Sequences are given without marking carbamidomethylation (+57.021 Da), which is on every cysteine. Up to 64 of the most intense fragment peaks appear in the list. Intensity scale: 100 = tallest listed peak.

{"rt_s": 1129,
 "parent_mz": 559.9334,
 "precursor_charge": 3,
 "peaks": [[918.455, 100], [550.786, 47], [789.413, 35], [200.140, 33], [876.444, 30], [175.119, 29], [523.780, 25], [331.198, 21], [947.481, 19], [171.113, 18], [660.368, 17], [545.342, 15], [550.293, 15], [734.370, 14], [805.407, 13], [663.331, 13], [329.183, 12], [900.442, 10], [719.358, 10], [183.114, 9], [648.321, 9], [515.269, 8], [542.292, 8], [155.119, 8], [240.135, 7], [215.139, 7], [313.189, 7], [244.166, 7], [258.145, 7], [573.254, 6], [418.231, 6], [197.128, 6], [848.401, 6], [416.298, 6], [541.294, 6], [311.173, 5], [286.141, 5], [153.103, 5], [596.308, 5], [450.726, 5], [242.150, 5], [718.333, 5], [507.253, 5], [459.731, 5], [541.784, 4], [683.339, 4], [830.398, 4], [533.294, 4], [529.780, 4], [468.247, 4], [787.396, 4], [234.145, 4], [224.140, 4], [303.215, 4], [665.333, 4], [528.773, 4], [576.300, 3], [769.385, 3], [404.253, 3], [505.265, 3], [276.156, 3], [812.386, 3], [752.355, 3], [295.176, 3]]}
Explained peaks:
  276.156 y2
  404.253 y3
  533.294 y4
  648.321 y5
  719.358 y6
  848.401 y7
  718.333 y12²⁺
  830.398 b7
  573.254 b10²⁺
  258.145 y2-H2O
  468.247 b4-H2O
  596.308 b5-H2O
  683.339 b6-H2O
  812.386 b7-H2O
  215.139 a2
Top hit: EIKDQSEEAN[+0.9840]EKEK [probable]
Modifications: deamidation on N10; Molecular formula: C68H112N18O31; Calculated mass: 1676.7741 Da; Share of listed intensity explained: 12%; Order not fixed by the main ion series: E1-I2, K3-E7, E13-K14

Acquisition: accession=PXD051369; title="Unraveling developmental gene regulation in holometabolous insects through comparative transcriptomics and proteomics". Species sampled: Bombyx mori. Experimental condition: material: whole animal; time: pupa, day 3 post-pupation; stage: pupa. The proteins had been digested by trypsin. Setup: Orbitrap Exploris 480, HCD.